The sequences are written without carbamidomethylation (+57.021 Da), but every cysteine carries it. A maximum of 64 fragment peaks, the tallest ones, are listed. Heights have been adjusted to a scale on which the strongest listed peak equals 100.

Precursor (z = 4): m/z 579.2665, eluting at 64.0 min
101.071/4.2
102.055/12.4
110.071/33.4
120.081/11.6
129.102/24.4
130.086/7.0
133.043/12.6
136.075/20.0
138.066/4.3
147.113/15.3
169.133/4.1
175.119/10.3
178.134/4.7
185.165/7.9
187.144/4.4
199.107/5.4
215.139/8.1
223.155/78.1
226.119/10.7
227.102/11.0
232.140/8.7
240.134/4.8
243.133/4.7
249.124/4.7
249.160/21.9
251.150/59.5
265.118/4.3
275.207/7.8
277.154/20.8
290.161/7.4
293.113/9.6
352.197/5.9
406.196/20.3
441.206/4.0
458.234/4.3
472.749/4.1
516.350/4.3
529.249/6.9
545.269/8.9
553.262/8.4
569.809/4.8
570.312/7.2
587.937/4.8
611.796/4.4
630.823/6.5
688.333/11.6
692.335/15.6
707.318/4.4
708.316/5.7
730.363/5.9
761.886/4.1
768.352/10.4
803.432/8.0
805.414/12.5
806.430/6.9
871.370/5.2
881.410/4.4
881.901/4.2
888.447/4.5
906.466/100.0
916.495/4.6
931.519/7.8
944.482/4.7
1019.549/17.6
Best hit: IYEFPECDDEEENKIQKK
Confidence in the match: secure, 99%
Calculated monoisotopic mass: 2313.0471 Da
Mass error: -4.4 ppm
Intensity explained: 29%
Backbone bonds with an ion: 9 of 17
Neutral mass: 2313.037 Da
Residues the ladder does not order: I1-Y2, P5-E6, D9-K14, I15-Q16
Ion assignments: 147.113 -> y1 | 275.207 -> y2 | 516.350 -> y4 | 630.823 -> y10++ | 688.333 -> y11++ | 768.352 -> y12++ | 587.937 -> y14+++ | 277.154 -> b2 | 406.196 -> b3 | 553.262 -> b4 | 129.102 -> y1-H2O | 130.086 -> y1-NH3 | 249.160 -> a2 | 101.071 -> imm Q | 102.055 -> imm E | 120.081 -> imm F | 133.043 -> imm C(cam) | 136.075 -> imm Y

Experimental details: Organism of origin: Dreissena rostriformis bugensis. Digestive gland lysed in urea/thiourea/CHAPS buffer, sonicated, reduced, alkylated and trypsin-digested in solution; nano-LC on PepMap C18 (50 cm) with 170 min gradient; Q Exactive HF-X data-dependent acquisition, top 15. Recorded for this sample: material: digestive gland. Digested with trypsin. Instrument = Q Exactive HF-X.